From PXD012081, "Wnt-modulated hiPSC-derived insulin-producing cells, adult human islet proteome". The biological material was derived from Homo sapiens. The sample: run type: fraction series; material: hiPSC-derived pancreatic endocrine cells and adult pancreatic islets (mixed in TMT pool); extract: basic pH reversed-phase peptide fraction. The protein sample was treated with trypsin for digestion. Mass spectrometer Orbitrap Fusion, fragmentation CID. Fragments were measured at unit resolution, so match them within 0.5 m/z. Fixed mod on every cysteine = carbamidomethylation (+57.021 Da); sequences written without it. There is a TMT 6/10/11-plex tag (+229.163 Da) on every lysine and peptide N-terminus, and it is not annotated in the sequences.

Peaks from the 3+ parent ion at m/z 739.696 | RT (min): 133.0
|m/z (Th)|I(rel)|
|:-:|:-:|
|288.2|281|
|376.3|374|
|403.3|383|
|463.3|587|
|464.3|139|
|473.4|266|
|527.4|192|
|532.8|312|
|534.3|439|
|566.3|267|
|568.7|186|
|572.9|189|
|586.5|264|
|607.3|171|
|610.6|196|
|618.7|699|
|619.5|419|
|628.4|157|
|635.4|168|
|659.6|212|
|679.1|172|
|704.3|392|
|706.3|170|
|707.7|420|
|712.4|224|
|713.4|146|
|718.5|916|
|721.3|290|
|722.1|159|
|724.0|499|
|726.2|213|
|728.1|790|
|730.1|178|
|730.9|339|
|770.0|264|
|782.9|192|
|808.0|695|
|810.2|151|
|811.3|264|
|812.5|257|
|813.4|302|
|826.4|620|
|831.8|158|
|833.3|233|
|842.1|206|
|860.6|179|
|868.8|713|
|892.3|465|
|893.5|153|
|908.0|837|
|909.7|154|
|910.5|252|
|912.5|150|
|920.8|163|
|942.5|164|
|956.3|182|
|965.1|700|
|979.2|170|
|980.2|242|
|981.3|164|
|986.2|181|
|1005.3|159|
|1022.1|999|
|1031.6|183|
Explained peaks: y2 (288.2) | y3 (403.3) | y4 (566.3) | y6 (826.4) | b3 (527.4) | b4 (628.4) | b7 (942.5) | b9(2+) (572.9) | b12(2+) (770.0) | b14(2+) (908.0) | b16(2+) (1022.1) | b10-H2O(2+) (607.3)
ID: LLATGQEDSSCM(ox)LYDIR
Confidence in the match: very likely, 90%
Molecular formula: C90[13C]4H154N23[15N]O33S2
Bonds covered: 10 of 16
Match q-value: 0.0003
Source protein: WD repeat-containing protein 47 (WDR47, O94967)
Location: 814-830
Neutral mass: 2216.066 Da